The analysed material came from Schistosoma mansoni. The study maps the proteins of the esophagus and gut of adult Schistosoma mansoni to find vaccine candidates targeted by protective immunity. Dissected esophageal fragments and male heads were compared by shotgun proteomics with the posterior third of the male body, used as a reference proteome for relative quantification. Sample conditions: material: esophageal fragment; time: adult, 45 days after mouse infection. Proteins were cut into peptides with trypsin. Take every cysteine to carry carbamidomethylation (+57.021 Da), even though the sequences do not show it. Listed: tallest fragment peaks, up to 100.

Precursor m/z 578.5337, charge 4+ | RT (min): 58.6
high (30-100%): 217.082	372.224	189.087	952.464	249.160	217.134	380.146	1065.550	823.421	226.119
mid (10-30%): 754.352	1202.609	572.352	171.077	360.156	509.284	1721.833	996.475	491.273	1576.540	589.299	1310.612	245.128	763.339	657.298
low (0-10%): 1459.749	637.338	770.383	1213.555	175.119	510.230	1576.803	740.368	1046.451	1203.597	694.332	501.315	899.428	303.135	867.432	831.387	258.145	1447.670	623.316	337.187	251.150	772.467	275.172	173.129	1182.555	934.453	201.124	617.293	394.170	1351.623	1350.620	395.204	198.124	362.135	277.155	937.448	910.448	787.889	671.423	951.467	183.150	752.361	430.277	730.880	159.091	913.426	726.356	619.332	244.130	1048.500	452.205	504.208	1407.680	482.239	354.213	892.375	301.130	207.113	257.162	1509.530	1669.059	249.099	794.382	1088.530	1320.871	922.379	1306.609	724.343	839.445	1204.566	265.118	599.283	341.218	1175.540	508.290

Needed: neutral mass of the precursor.
Computed: 2310.106 Da. Method: (m/z − 1.00728) × 4.

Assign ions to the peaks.
159.091: immonium W, 189.087: a(2), 198.124: internal PQ-CO, 217.082: b(2), 217.134: internal PF-CO, 226.119: internal PQ, 245.128: internal PF, 249.160: internal YL-CO, 251.150: internal LH, 257.162: y(2)-H2O, 258.145: y(2)-NH3, 275.172: y(2), 277.155: internal YL, 354.213: y(3)-H2O, 360.156: internal PFD, 362.135: b(3)-H2O, 372.224: y(3), 380.146: b(3), 395.204: internal SGLH, 452.205: internal WQH, 491.273: y(4)-H2O, 504.208: internal PFDSG, 509.284: y(4), 617.293: internal PFDSGL, 637.338: y(5), 787.889: y(13) 2+, 823.421: y(6), 934.453: y(7)-H2O, 952.464: y(7), 1065.550: y(8), 1202.609: y(9), 1459.749: y(12), 1721.833: y(14)

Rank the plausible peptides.
SEYLPFDSGLHLEWQHPQK
Estimated confidence: 0.99